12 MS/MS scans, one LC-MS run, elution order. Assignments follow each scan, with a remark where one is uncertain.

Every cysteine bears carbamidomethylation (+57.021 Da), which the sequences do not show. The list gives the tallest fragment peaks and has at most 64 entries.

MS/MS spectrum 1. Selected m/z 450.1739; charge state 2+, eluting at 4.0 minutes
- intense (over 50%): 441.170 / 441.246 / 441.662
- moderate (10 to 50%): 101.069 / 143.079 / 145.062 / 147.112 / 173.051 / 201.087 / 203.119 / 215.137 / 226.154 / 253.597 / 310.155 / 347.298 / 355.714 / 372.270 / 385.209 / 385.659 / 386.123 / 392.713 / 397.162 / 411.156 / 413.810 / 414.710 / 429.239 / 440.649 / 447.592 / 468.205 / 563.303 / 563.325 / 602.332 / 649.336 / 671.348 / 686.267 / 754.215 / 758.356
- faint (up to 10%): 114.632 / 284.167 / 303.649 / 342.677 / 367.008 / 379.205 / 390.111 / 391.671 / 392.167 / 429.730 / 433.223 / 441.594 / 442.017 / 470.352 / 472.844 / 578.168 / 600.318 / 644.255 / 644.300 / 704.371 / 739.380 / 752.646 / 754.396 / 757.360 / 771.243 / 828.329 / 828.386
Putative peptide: unidentified

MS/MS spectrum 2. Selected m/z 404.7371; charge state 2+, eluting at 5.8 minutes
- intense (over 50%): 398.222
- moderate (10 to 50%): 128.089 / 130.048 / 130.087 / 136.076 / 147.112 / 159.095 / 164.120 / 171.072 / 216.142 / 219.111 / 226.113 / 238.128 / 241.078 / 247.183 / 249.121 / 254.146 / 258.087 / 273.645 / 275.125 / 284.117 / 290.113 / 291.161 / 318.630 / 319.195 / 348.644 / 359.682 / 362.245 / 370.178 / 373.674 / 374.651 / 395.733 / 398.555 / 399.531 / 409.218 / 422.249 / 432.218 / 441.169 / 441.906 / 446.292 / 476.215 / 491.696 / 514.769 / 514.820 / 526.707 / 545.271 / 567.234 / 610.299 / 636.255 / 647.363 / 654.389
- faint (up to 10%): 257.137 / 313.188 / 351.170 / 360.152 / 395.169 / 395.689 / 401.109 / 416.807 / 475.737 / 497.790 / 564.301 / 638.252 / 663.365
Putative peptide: no reliable match

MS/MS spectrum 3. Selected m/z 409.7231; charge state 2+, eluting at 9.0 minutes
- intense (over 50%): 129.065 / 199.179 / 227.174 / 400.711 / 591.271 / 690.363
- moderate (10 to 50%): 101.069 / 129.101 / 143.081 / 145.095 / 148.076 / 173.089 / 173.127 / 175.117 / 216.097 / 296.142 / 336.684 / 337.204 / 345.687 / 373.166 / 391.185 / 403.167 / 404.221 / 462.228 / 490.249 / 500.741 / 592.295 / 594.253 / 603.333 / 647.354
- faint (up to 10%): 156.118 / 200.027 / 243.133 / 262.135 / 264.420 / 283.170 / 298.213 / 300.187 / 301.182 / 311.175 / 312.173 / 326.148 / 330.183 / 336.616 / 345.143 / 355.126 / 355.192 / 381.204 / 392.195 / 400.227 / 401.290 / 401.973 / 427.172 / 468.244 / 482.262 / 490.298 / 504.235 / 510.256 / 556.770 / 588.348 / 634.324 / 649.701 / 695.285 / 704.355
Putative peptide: unassigned

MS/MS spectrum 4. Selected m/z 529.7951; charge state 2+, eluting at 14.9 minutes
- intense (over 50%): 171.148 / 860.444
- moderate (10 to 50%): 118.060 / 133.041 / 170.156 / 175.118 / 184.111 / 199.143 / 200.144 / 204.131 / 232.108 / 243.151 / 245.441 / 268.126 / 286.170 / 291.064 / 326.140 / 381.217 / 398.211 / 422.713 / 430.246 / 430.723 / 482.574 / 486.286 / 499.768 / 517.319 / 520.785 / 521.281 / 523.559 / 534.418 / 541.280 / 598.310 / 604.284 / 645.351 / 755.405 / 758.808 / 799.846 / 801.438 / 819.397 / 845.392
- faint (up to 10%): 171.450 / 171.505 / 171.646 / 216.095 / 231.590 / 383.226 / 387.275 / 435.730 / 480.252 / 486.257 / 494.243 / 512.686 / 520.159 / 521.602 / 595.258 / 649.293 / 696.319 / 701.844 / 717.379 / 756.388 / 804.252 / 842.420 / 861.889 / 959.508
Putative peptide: VVSQEEIVR
Probability: 0.98
Alternatives: none
PTMs: none | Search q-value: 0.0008 | Protein match: ATP-dependent translocase ABCB1 (ABCB1, P08183)
Matched peaks:
175.118  y1+ +R
387.275  y3+ +IV
645.351  y5+ +EE
860.444  y7+ +SQ
430.723  y7++
959.508  y8+ +V
480.252  y8++
199.143  b2+ +VV
286.170  b3+ +S
755.405  y6-H2O+
756.388  y6-NH3+
842.420  y7-H2O+
171.148  a2+
520.785  precursor-H2O++
521.281  precursor-NH3++

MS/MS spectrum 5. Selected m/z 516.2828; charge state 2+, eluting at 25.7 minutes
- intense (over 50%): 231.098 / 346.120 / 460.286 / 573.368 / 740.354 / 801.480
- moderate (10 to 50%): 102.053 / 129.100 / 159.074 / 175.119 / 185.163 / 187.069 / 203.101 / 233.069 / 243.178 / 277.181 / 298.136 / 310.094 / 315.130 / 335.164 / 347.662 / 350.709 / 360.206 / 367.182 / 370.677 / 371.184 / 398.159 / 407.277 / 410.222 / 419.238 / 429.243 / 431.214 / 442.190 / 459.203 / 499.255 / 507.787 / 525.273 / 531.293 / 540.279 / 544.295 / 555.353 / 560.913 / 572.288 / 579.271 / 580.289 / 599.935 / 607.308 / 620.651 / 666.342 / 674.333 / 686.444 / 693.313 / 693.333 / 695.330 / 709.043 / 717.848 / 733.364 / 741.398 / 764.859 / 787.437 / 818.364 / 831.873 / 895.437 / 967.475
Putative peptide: ETDKRLNR
Probability: 0.70
Alternatives: none
Matched peaks:
175.119  y1+ +R
686.444  y5+
801.480  y6+ +D
231.098  b2+ +ET
346.120  b3+ +D
102.053  a1+
203.101  a2+

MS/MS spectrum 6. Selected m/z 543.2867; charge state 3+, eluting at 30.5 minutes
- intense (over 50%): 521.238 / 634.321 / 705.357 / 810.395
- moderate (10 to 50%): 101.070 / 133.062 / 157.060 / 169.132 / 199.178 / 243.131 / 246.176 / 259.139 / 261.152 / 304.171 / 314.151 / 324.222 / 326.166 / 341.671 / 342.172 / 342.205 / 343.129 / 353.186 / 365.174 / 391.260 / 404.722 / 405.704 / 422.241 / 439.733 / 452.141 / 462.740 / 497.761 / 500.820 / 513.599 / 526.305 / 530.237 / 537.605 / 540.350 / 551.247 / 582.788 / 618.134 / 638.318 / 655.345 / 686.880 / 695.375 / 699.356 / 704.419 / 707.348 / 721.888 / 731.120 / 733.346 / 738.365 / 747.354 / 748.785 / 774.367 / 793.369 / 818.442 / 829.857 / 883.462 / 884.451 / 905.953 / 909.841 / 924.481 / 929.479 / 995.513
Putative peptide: LPIDENQLALEMNK
Probability: 0.90
Alternatives: none
PTMs: none | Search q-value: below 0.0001 | Protein match: Neprilysin (MME, P08473)
Matched peaks:
261.152  y2+ +NK
521.238  y4+ +EM
634.321  y5+ +L
705.357  y6+ +A
353.186  y6++
818.442  y7+ +L
324.222  b3+ +LPI
810.395  b7+
929.479  y8-NH3+
793.369  b7-NH3+
537.605  precursor-NH3+++
101.070  immonium Q

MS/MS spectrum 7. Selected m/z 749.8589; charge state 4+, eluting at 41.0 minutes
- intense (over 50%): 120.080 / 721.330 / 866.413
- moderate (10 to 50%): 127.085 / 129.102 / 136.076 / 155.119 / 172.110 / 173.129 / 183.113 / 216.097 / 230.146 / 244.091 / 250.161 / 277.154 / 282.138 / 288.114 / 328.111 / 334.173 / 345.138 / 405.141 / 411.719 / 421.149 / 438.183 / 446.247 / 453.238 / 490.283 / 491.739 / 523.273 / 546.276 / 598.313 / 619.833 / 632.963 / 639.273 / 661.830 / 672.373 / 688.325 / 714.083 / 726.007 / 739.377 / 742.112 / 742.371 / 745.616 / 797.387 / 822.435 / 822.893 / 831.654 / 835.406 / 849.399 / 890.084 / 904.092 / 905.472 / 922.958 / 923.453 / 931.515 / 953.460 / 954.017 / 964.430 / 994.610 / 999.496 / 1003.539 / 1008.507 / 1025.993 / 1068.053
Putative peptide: unassigned

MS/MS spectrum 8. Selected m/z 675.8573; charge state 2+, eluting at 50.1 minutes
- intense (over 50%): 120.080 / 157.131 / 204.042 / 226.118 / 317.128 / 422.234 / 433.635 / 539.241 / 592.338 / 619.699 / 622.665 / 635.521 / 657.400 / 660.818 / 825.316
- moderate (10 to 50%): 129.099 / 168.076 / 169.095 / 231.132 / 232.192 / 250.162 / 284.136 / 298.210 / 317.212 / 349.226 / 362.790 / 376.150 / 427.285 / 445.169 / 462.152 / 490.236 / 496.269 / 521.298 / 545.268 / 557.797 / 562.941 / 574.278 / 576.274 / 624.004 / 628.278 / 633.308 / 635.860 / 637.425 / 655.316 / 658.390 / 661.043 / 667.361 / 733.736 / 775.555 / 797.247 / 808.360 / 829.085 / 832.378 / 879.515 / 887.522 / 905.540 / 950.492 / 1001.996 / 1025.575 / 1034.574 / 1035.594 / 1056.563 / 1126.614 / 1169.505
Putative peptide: DILKECANFIK
Probability: 0.45
Alternatives: none
Matched peaks:
521.298  y4+
592.338  y5+ +A
120.080  immonium F

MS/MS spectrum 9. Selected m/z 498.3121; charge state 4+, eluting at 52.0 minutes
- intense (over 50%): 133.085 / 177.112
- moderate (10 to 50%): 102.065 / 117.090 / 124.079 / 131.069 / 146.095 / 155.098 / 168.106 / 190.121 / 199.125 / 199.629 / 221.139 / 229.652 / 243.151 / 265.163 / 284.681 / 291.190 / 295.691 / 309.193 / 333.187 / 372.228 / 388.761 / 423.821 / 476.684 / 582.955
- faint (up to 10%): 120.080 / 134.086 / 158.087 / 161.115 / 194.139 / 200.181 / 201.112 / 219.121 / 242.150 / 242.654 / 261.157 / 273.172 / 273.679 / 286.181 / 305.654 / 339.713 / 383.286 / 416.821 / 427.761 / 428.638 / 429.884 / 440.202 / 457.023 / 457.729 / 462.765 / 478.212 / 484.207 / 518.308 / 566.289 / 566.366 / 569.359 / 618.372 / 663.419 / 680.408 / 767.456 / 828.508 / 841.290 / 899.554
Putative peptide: unidentified

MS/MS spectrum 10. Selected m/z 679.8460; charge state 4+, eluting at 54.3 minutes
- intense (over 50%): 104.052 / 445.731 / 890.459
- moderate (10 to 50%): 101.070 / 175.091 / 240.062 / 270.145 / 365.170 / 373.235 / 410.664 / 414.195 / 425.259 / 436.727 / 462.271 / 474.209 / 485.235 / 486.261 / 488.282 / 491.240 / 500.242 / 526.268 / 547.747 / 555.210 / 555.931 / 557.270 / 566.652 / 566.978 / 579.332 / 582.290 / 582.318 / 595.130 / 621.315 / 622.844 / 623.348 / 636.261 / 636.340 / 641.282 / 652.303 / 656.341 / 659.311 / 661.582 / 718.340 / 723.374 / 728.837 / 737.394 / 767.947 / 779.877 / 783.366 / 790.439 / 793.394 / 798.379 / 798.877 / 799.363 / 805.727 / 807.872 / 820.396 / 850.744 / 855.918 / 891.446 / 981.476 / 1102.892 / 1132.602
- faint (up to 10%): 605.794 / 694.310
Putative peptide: HSQDLAFLSMLNDIAAVPATAMPFR
Probability: 0.90
Alternatives: none
PTMs: none | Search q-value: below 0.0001 | Protein match: Fatty acid synthase (FASN, P49327)
Matched peaks:
621.315  y5+
793.394  y7+ +AT
890.459  y8+ +P
445.731  y8++
622.844  y12++
737.394  y14++ +ND
652.303  b6+
799.363  b7+ +F
500.242  b9++ +LS
436.727  y8-H2O++
486.261  y9-H2O++
981.476  b9-H2O+
491.240  b9-H2O++
820.396  b15-NH3++
855.918  b16-NH3++
270.145  internal PAT
414.195  internal NDIA
101.070  immonium Q
104.052  immonium M

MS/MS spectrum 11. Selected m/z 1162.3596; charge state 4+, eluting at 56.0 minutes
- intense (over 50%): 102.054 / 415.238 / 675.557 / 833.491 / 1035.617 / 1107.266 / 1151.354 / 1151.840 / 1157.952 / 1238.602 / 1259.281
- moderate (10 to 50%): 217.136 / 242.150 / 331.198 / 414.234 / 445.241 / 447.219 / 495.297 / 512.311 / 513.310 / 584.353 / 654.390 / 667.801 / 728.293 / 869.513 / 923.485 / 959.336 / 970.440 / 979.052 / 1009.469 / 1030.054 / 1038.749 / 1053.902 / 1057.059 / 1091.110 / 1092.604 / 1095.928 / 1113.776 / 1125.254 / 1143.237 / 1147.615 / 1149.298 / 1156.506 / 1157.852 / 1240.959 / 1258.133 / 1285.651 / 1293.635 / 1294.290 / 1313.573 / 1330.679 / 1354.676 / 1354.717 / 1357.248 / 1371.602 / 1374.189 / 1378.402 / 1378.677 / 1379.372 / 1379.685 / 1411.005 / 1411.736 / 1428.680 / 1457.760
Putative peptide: unassigned

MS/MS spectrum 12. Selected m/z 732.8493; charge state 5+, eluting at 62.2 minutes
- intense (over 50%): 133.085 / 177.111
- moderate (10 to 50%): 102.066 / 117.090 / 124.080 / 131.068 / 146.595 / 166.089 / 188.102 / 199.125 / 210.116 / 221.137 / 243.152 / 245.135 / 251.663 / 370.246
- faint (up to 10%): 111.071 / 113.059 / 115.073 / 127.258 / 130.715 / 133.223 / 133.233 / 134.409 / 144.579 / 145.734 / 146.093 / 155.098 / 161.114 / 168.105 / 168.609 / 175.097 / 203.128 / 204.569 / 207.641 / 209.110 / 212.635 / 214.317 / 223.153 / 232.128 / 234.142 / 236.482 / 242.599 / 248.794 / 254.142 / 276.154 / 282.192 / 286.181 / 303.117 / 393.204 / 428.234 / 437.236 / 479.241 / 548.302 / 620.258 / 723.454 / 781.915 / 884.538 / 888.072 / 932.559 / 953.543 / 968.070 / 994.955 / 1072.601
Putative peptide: none found

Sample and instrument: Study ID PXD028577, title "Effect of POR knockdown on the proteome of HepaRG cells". Organism: Homo sapiens. Proteomic effects of CRISPR/Cas9-mediated POR knockdown in the human hepatic cell line HepaRG were studied. Two independent POR knockdown lines were compared with a vector control line using label-free LC-MS/MS, with three biological replicates each. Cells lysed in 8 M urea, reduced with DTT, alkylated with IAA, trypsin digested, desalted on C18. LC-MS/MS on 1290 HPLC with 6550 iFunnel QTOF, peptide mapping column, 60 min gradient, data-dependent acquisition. Sample conditions: strain: HepaRG; material: differentiated HepaRG cells. The digestion used trypsin. The instrument in this experiment was 6550 iFunnel Q-TOF LC/MS.